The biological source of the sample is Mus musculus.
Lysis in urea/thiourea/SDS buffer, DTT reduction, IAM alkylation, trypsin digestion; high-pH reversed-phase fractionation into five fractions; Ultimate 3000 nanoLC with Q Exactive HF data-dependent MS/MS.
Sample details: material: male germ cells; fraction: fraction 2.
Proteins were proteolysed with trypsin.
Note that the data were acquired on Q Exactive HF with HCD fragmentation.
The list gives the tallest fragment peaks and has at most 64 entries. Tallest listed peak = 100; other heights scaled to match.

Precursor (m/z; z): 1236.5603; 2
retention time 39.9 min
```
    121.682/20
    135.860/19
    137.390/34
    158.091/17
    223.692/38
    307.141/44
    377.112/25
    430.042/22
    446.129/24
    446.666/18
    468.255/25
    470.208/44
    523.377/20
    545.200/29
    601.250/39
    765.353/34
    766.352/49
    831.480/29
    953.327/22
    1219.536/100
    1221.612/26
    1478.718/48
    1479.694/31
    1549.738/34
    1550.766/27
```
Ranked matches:
1. SEC(+57.02)SVSSSVAPKPEAQQVMYC(+57.02)K 0.90
Chemical formula: C102H166N28O37S3 | Calculated mass: 2471.1131 Da | Intensity explained: 35% | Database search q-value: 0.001 | From protein: Mitotic checkpoint serine/threonine-protein kinase BUB1 (Bub1, O08901) | Species: Mus musculus | Measured neutral mass: 2471.106 Da
Identified fragments:
307.141 y2+
377.112 b3+
446.129 b4-H2O+
470.208 y3+
545.200 b5-H2O+
601.250 y4+
1478.718 y12+
1549.738 y13+